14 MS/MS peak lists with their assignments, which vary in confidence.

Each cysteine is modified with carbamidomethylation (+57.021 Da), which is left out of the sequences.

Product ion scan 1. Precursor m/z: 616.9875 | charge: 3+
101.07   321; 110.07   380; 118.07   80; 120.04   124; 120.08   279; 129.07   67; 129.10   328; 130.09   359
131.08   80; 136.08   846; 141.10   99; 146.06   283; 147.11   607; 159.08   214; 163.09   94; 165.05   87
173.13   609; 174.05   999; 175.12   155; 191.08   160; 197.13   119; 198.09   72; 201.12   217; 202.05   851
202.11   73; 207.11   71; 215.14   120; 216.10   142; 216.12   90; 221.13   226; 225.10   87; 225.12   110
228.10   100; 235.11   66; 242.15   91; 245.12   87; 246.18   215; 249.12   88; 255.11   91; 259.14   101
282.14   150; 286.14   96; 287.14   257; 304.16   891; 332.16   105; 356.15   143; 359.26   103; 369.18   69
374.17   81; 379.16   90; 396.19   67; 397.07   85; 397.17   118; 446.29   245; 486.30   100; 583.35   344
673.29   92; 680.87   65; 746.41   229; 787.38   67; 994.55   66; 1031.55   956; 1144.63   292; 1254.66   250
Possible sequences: not identified

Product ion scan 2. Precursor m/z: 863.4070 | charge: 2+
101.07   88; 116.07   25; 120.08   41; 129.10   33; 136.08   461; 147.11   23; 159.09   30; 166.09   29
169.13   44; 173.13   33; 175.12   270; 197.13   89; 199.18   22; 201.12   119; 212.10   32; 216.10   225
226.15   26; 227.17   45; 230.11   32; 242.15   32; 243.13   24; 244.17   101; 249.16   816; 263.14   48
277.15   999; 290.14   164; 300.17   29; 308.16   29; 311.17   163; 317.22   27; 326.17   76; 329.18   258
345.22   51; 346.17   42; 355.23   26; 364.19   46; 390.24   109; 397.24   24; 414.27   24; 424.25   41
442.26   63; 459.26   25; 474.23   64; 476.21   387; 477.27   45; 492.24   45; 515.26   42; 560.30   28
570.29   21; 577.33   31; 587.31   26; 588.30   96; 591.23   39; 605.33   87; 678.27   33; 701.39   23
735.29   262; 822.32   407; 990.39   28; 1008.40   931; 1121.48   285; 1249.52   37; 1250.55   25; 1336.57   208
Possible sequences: not identified

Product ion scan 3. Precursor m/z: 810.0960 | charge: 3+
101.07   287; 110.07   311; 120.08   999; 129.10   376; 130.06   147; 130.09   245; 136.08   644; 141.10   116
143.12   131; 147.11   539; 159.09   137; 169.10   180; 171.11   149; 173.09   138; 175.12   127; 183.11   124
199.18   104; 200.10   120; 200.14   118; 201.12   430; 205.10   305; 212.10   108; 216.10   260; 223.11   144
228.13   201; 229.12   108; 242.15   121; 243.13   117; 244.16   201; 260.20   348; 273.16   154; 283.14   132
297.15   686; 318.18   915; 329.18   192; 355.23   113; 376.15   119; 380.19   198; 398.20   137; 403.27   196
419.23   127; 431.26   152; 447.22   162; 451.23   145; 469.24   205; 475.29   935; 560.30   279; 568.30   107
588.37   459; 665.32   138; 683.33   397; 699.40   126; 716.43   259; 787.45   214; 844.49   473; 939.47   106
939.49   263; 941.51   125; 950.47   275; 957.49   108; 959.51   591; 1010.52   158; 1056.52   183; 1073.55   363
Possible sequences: not identified

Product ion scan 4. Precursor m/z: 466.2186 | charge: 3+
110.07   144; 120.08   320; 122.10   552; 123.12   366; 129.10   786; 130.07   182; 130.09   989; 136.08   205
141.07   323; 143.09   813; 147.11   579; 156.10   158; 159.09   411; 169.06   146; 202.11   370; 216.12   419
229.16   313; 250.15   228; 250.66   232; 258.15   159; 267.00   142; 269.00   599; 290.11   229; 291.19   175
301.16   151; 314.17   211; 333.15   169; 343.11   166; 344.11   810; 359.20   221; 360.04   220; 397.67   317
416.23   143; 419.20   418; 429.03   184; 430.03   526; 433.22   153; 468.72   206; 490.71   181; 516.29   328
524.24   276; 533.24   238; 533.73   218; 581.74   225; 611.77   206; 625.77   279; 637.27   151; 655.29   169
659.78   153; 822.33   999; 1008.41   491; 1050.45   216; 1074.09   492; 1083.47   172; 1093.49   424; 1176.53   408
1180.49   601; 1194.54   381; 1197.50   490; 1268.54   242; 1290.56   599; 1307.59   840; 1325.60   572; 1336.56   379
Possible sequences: not identified

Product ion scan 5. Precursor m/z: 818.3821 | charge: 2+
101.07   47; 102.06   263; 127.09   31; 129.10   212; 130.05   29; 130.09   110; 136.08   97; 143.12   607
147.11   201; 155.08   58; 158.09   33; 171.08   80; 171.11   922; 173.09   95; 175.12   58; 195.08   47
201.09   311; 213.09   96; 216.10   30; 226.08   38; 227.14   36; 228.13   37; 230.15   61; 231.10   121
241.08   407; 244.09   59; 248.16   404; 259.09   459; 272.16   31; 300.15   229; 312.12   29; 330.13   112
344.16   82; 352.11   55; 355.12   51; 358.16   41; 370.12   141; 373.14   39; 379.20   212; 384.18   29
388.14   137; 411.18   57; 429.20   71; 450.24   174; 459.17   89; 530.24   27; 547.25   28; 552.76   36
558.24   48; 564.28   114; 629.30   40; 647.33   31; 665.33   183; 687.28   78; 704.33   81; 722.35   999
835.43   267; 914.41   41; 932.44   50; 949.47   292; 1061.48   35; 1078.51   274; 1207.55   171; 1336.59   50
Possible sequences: no reliable match

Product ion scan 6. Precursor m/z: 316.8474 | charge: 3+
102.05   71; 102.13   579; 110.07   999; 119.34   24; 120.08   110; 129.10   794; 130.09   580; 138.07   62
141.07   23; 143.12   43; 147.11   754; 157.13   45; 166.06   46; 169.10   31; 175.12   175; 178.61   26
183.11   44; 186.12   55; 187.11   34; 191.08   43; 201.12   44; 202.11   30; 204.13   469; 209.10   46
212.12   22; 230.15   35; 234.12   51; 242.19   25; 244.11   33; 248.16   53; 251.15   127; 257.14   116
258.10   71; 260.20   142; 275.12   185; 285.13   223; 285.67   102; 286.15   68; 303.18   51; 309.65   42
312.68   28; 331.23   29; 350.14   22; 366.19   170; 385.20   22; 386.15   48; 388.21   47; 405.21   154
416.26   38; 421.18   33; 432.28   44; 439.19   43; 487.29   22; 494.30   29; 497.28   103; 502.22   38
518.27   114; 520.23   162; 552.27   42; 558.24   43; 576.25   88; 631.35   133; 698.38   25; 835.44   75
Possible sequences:
1. IHHETALK, probability 98%
Theoretical neutral mass: 947.5189 Da
Intensity explained: 47%
Assigned peaks: 102.05 -> imm(E), 110.07 -> imm(H), 129.10 -> y1-H2O, 130.09 -> y1-NH3, 147.11 -> y1, 242.19 -> y2-H2O, 251.15 -> b2, 260.20 -> y2, 309.65 -> b5^2, 331.23 -> y3, 388.21 -> b3, 432.28 -> y4, 439.19 -> HETA internal, 698.38 -> y6, 835.44 -> y7

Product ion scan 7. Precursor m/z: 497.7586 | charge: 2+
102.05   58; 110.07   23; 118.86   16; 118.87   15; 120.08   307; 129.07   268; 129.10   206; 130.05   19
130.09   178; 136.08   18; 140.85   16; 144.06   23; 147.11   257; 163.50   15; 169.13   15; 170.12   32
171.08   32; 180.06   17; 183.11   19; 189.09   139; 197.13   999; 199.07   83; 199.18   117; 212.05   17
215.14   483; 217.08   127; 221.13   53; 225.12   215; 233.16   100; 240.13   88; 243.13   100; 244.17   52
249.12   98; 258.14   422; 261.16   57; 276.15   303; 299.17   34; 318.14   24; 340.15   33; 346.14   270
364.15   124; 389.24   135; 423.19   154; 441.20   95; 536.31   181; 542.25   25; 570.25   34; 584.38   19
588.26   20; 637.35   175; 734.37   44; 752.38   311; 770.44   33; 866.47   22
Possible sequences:
1. EIDTFIEK, probability 98%
Theoretical neutral mass: 993.5019 Da
Intensity explained: 68%
Assigned peaks: 102.05 -> a1, 120.08 -> imm(F), 129.10 -> y1-H2O, 130.09 -> y1-NH3, 147.11 -> y1, 189.09 -> DT-CO internal, 199.07 -> DT-H2O internal, 215.14 -> a2, 217.08 -> DT internal, 221.13 -> TF-CO internal, 225.12 -> b2-H2O, 233.16 -> FI-CO internal, 243.13 -> b2, 249.12 -> TF internal, 258.14 -> y2-H2O, 261.16 -> FI internal, 276.15 -> y2, 340.15 -> b3-H2O, 346.14 -> DTF-H2O internal, 364.15 -> DTF internal, 389.24 -> y3, 441.20 -> b4-H2O, 536.31 -> y4, 588.26 -> b5-H2O, 637.35 -> y5, 734.37 -> y6-H2O, 752.38 -> y6

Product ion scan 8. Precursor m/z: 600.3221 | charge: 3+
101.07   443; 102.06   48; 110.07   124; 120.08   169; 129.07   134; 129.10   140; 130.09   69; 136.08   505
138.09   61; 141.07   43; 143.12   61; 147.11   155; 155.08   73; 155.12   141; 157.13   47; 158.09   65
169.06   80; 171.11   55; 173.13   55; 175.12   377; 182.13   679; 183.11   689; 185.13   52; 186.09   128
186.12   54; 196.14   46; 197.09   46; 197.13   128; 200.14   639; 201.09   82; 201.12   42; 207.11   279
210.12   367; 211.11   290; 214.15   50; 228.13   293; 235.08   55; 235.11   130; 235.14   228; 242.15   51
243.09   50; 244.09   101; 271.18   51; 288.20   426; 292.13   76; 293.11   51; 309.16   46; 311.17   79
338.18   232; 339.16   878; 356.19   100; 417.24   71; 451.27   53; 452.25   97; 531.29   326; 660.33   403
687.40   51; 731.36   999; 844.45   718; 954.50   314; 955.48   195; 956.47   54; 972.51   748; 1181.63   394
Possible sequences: no reliable match

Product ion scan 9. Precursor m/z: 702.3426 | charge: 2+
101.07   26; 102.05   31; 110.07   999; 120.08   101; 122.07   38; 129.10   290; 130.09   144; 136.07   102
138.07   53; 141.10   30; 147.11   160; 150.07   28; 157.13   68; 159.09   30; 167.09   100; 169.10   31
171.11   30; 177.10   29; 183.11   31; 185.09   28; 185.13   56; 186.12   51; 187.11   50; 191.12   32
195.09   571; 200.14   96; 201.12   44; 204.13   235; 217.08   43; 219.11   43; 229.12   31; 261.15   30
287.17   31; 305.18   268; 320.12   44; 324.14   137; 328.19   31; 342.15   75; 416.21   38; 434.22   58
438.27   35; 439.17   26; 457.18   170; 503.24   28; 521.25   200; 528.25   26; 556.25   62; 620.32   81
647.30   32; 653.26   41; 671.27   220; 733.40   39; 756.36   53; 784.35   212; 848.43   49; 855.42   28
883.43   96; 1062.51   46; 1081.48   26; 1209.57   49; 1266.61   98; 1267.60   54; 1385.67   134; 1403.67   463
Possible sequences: none found

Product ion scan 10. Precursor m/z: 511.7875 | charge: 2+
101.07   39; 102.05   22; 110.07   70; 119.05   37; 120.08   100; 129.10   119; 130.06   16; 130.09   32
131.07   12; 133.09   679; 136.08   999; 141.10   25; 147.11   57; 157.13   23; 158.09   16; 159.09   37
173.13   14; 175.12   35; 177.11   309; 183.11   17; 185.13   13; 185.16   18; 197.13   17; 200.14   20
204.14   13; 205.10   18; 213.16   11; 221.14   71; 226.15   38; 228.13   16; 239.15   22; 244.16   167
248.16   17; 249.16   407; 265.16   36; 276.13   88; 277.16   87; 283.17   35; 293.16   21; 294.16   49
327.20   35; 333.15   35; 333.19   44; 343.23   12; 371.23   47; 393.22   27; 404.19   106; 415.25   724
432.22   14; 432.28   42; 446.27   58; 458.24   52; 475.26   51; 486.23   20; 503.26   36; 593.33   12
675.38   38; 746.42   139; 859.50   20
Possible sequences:
1. YLAGFQVPK, probability 85%
Theoretical neutral mass: 1021.5597 Da
Intensity explained: 47%
Assigned peaks: 101.07 -> imm(Q), 120.08 -> imm(F), 129.10 -> y1-H2O, 130.09 -> y1-NH3, 136.08 -> imm(Y), 147.11 -> y1, 226.15 -> y2-H2O, 244.16 -> y2, 249.16 -> a2, 276.13 -> AGF internal, 277.16 -> b2, 333.15 -> GFQ internal, 343.23 -> y3, 404.19 -> AGFQ internal, 432.22 -> GFQV internal, 675.38 -> y6, 746.42 -> y7, 859.50 -> y8

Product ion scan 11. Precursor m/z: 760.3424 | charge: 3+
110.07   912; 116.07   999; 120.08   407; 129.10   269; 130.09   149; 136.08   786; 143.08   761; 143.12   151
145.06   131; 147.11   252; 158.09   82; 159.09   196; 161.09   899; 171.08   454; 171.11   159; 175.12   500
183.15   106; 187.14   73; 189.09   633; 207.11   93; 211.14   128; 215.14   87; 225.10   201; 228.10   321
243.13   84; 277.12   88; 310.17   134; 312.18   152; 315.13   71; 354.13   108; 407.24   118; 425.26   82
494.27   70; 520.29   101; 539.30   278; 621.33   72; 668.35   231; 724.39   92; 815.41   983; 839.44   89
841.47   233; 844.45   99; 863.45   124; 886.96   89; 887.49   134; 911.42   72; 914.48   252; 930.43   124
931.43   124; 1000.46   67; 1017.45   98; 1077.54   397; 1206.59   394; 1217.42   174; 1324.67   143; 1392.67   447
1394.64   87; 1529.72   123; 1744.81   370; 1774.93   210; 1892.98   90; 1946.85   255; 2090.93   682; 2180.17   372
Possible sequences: unknown

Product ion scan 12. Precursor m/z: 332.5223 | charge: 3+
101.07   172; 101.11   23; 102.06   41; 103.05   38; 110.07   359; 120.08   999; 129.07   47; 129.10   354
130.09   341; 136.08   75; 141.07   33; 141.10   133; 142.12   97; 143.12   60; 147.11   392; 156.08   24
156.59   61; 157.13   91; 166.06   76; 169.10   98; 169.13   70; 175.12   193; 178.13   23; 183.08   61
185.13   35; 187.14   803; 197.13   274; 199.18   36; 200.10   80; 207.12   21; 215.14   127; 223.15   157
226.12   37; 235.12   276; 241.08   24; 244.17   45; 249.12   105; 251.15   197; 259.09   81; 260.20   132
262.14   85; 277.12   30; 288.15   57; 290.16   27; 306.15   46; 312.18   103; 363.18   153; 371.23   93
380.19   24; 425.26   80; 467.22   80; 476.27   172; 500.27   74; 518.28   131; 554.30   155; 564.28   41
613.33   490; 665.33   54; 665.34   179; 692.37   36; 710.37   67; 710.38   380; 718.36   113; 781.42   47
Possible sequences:
1. TIAPHITDK, probability 99%
Theoretical neutral mass: 994.5447 Da
Intensity explained: 58%
Assigned peaks: 101.11 -> imm(K), 110.07 -> imm(H), 129.10 -> y1-H2O, 130.09 -> y1-NH3, 141.10 -> AP-CO internal, 147.11 -> y1, 157.13 -> IA-CO internal, 169.10 -> AP internal, 185.13 -> IA internal, 187.14 -> a2, 197.13 -> b2-H2O, 207.12 -> PH-CO internal, 215.14 -> b2, 223.15 -> HI-CO internal, 235.12 -> PH internal, 251.15 -> HI internal, 262.14 -> y2, 306.15 -> APH internal, 363.18 -> y3, 467.22 -> HITD internal, 476.27 -> y4, 564.28 -> PHITD internal, 613.33 -> y5, 692.37 -> y6-H2O, 710.38 -> y6, 781.42 -> y7

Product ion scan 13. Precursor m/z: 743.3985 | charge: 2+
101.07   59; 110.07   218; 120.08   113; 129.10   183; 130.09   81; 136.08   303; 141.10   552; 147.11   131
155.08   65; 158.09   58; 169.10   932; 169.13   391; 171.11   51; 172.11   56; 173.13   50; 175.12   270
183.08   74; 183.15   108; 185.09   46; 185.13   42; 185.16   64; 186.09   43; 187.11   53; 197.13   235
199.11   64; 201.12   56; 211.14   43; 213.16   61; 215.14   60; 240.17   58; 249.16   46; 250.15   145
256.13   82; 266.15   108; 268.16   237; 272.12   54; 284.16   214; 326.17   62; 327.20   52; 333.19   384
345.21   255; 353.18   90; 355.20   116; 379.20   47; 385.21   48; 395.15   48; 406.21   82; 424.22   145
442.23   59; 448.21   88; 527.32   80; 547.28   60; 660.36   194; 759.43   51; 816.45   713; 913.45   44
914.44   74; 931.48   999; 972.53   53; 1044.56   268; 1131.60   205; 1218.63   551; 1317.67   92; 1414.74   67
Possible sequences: no peptide assigned

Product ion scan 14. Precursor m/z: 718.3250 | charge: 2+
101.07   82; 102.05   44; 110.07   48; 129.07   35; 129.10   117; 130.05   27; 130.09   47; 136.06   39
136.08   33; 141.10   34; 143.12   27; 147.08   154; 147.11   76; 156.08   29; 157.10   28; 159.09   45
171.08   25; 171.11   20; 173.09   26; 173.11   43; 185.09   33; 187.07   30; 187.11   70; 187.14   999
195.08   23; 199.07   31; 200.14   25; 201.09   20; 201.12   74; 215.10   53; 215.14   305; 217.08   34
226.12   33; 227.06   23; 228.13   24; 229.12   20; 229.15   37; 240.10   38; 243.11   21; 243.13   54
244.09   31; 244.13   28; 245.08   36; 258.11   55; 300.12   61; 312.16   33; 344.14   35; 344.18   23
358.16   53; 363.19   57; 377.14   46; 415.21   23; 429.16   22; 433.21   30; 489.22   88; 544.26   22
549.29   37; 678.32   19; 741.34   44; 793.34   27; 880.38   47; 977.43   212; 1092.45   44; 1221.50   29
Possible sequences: unknown

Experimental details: Digestion was done with trypsin. Mass spectrometer used: Q Exactive. Fragments with a clear isotope pattern were recalculated as singly charged ions.